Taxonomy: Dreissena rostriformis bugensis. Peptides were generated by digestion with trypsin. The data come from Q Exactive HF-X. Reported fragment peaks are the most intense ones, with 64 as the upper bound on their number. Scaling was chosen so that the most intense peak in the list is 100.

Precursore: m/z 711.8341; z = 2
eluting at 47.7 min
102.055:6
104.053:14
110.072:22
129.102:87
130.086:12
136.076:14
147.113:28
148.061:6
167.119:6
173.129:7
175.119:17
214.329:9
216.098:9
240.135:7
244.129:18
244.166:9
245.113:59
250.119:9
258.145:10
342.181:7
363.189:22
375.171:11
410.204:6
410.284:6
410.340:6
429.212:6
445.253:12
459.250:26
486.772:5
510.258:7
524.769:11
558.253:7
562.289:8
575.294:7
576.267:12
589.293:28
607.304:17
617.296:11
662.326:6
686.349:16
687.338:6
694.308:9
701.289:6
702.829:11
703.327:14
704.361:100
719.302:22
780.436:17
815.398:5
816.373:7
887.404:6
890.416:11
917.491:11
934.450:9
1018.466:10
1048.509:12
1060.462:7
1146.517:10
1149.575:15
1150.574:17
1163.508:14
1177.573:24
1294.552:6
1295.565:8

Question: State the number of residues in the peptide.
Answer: The peptide has 12 residues.

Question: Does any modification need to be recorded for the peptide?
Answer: No, nothing to report.

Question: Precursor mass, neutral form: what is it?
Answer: 1421.654 Da. Working: subtract the proton mass 1.00728 from the m/z, then multiply by 2.

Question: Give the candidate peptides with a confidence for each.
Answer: KMDNTEPPFSEK
ID confidence: secure

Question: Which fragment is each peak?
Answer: {"102.06": "imm(E)", "104.05": "imm(M)", "129.10": "y1-H2O", "130.09": "y1-NH3", "147.11": "y1", "216.10": "NT internal", "258.15": "y2-H2O", "342.18": "PPF internal", "363.19": "y3", "375.17": "b3", "429.21": "PPFS internal", "510.26": "y4", "558.25": "PPFSE internal", "589.29": "y5-H2O", "607.30": "y5", "686.35": "y6-H2O", "687.34": "y6-NH3", "701.29": "b6-H2O", "702.83": "precursor-H2O(2+)", "703.33": "precursor-NH3(2+)", "704.36": "y6", "719.30": "b6", "815.40": "y7-H2O", "816.37": "y7-NH3", "934.45": "y8", "1048.51": "y9", "1060.46": "b9", "1146.52": "y10-NH3", "1163.51": "y10", "1294.55": "y11", "1295.57": "y11+i"}